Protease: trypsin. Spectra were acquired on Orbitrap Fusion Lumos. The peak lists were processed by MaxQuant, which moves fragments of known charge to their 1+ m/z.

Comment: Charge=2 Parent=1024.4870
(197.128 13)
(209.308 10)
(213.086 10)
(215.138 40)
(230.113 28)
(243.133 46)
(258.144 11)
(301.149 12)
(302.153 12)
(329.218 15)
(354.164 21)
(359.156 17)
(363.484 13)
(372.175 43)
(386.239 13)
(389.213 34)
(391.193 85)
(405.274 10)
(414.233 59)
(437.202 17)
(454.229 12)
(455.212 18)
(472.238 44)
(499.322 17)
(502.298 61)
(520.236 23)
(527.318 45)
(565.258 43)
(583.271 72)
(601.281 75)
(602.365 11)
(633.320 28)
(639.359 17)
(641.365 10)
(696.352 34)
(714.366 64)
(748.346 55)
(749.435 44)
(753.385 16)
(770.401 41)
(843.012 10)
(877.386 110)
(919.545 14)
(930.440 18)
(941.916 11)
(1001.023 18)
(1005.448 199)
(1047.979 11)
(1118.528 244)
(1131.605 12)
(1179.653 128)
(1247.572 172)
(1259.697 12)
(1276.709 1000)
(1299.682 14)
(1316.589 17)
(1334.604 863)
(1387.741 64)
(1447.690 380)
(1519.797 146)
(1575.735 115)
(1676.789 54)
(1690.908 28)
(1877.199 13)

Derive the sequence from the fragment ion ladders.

The precursor appears at m/z 1024.4870 with charge 2+; its neutral mass is 2046.959 Da.

y ions, from the C-terminus, starting at water plus a proton (19.018):
y? 391.193: +372.175 = possibly W + W
y? 520.236: +129.043 = E
y? 633.320: +113.084 = L/I
y? 748.346: +115.026 = D
y? 877.386: +129.040 = E
y? 1005.448: +128.062 = Q
y? 1118.528: +113.080 = L/I
y? 1247.572: +129.044 = E
y? 1334.604: +87.032 = S
y? 1447.690: +113.086 = L/I
y? 1575.735: +128.045 = Q
y? 1676.789: +101.054 = T
From the final y ion to the full peptide (MH+): 371.18 = residues left unassigned

Reading from the N-terminal end, the b series starts at a proton (1.007):
b2 243.133: +242.126 = a gap that could be E + L/I, or K + N
b3 372.175: +129.042 = E
b5 601.281: +229.106 = a gap that could be Q + T
b6 714.366: +113.085 = L/I
b8 930.440: +216.074 = a gap that could be D + T, or E + S

Combined: <242.126>ETQLSELQEDLE<372.175>. These steps give only the mass of each gap. Read L as L or I.

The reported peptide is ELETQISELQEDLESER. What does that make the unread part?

242.126 Da is EL, whose residues add up to 242.127.
372.175 Da is SER, whose residues add up to 372.176.
Its calculated mass is 2046.959 Da, and the precursor gives 2046.959.

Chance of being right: 99%
Assignments:
m/z 391.193: y3+ +SER
m/z 520.236: y4+ +E
m/z 633.320: y5+ +L
m/z 748.346: y6+ +D
m/z 877.386: y7+ +E
m/z 1005.448: y8+ +Q
m/z 1118.528: y9+ +L
m/z 1247.572: y10+ +E
m/z 1334.604: y11+ +S
m/z 1447.690: y12+ +I
m/z 1575.735: y13+ +Q
m/z 1676.789: y14+ +T
m/z 243.133: b2+ +EL
m/z 372.175: b3+ +E
m/z 601.281: b5+ +TQ
m/z 714.366: b6+ +I
m/z 930.440: b8+ +SE
m/z 1316.589: y11-H2O+
m/z 354.164: b3-H2O+
m/z 455.212: b4-H2O+
m/z 583.271: b5-H2O+
m/z 696.352: b6-H2O+
m/z 215.138: a2+
m/z 230.113: int(TQ)
m/z 359.156: int(ETQ)
m/z 472.238: int(LETQ)